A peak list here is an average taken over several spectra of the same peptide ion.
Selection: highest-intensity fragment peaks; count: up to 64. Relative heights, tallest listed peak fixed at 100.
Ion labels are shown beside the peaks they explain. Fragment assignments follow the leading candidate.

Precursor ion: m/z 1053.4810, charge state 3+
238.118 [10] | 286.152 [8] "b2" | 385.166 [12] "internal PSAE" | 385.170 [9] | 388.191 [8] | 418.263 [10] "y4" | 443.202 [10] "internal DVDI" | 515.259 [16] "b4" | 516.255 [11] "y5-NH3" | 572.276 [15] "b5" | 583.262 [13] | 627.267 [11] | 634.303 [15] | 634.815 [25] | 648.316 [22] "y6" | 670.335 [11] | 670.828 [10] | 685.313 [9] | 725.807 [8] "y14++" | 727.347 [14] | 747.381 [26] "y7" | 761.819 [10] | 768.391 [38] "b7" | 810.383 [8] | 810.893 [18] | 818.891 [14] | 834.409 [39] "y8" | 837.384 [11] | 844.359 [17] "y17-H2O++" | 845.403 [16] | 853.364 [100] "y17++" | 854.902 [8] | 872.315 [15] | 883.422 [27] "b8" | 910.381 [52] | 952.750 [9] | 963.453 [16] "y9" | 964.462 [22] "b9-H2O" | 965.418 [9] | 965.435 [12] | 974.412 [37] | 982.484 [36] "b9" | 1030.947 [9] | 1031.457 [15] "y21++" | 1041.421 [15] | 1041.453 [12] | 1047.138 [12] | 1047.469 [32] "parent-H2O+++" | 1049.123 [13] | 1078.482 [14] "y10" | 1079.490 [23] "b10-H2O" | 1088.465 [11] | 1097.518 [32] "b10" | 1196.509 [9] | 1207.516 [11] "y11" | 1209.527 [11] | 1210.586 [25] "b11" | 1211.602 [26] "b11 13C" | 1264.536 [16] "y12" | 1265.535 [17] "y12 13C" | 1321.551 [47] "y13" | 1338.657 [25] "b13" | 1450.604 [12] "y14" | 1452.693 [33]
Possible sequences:
1. WVTQGPVDVDIGAN(deam)PSAEGGEDESVDDTAVK, 0.99
Formula: C133H204N34O55 | Calculated mass: 3157.4211 Da | Share of listed intensity explained: 60% | Source protein: Translationally-controlled tumor protein homolog (TCTP, Q8H6A5) | Residues: 35-65 | Protein's organism: Zea mays

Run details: Taxonomy: Zea mays. Tandem mass spectra were obtained by CID.